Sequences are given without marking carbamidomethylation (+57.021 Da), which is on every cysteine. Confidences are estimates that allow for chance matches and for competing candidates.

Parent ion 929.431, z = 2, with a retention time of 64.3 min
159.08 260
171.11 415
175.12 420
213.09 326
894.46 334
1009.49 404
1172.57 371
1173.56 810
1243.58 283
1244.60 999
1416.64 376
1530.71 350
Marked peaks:
175.12 → y1
894.46 → y7
1009.49 → y8
1172.57 → y9
1243.58 → y10
171.11 → b2
159.08 → int GT
Proposed sequence: VAGTNGDAYDYLNESIR
Probability: 90%
Modifications: none
Monoisotopic mass: 1856.8541 Da
Share of listed intensity explained: 46%
Precursor neutral mass: 1856.847 Da

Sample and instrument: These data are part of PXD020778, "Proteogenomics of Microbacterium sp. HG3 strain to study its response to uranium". Derived from Microbacterium sp. Experimental condition: strain: HG3. The digest was prepared with trypsin. MS/MS acquired on Q Exactive HF.